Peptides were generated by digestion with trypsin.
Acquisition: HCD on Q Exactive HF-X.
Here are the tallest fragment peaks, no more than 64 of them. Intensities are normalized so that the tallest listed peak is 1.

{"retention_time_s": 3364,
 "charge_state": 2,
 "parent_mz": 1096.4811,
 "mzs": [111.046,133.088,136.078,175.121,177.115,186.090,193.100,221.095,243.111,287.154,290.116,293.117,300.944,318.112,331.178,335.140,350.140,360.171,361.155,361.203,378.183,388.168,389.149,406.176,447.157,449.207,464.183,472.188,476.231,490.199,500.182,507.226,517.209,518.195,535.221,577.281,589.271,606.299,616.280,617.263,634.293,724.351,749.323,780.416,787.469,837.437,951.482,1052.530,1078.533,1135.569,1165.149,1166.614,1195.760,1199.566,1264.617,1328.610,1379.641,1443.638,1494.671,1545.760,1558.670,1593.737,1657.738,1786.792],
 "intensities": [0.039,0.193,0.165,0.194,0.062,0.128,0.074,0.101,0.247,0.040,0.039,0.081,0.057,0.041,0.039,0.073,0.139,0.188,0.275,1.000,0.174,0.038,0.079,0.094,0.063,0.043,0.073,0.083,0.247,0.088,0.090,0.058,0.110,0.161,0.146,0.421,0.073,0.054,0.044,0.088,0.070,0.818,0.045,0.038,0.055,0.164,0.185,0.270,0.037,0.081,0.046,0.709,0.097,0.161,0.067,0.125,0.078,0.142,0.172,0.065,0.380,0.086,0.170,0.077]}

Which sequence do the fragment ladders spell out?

The uncharged mass of the precursor at m/z 1096.4811 (2+) is 2190.948 Da.

y series, read from the C-terminus, starting from water plus a proton (19.018):
y1 175.121: +156.103 = R
y2 361.203: +186.082 = W
y3 476.231: +115.028 = D
y4 577.281: +101.050 = T
y5 724.351: +147.070 = F
y6 837.437: +113.086 = L/I
y7 951.482: +114.045 = N
y8 1052.530: +101.048 = T
y9 1199.566: +147.036 = M(+15.99)
y10 1328.610: +129.044 = E
y11 1443.638: +115.028 = D
y12 1558.670: +115.032 = D
y13 1657.738: +99.068 = V
y14 1786.792: +129.054 = E
Step from the last y ion to MH+: 405.16 = a gap, left open

The b series goes from the N-terminus, and its starting value is a proton (1.007):
b2 186.090: +185.083 = a mass that would fit A + N, or G + Q
b3 243.111: +57.021 = G
b4 406.176: +163.065 = Y
b5 535.221: +129.045 = E
b6 634.293: +99.072 = V
b7 749.323: +115.030 = D

So far the sequence reads [185.083]GYEVDDEM(ox)TNLFTDWR, with masses in place of the unread parts. L stands for leucine or isoleucine, which have the same mass.

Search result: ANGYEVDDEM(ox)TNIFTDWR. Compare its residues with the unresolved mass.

185.083: AN, 185.080 by calculation
The peptide's calculated mass is 2190.916 Da.

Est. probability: 99%
Matched peaks: 175.121 [y1 +R], 361.203 [y2 +W], 476.231 [y3 +D], 577.281 [y4 +T], 724.351 [y5 +F], 837.437 [y6 +I], 951.482 [y7 +N], 1052.530 [y8 +T], 1199.566 [y9 +M(ox)], 1328.610 [y10 +E], 1443.638 [y11 +D], 1558.670 [y12 +D], 1657.738 [y13 +V], 1786.792 [y14 +E], 186.090 [b2 +AN], 243.111 [b3 +G], 406.176 [b4 +Y], 535.221 [b5 +E], 634.293 [b6 +V], 749.323 [b7 +D], 1135.569 [y9-CH4SO], 1264.617 [y10-CH4SO], 1379.641 [y11-CH4SO], 1494.671 [y12-CH4SO], 1593.737 [y13-CH4SO], 388.168 [b4-H2O], 389.149 [b4-NH3], 517.209 [b5-H2O], 518.195 [b5-NH3], 616.280 [b6-H2O], 617.263 [b6-NH3], 378.183 [a4], 507.226 [a5], 606.299 [a6], 193.100 [GY-CO internal], 221.095 [GY internal], 293.117 [YE internal], 335.140 [NGY internal], 350.140 [GYE internal], 449.207 [GYEV internal], 464.183 [NGYE internal], 136.078 [imm. Y]